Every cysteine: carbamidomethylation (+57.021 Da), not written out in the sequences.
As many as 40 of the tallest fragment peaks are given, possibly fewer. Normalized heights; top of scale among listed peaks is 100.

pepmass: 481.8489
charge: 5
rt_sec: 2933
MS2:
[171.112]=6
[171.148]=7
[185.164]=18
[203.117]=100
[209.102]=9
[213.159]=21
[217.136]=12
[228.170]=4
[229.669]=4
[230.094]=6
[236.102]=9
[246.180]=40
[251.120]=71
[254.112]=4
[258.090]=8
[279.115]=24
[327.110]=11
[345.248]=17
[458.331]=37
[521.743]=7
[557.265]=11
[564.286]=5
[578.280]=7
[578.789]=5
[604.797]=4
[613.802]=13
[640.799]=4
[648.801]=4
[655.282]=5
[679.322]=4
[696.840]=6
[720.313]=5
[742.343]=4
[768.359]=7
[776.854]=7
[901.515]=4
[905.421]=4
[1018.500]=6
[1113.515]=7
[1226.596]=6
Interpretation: FMLGSTSNHAIHHAPCSVLVVK - strong, 90%
Mods: only the fixed ones | Backbone bonds with an ion: 6 of 21 | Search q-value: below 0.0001 | Species: Nitrospira moscoviensis
Peak identities: 246.180 is y2; 345.248 is y3; 458.331 is y4; 229.669 is y4^2; 901.515 is y8; 279.115 is b2; 648.801 is b12^2; 228.170 is y2-18; 251.120 is a2

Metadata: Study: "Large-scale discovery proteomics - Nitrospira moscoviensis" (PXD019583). The specimen is from Nitrospira moscoviensis. Conditions of this sample: run type: fraction series; strain: M-1; genome: NZ_CP011801.1; material: cells; medium: NOB mineral salts medium with nitrite; setting: membrane bioreactor, steady state; extract: soluble protein fraction, high pH reversed-phase fractionated; fraction: high pH fraction 8. The sample was digested using trypsin. The instrument used was Q Exactive.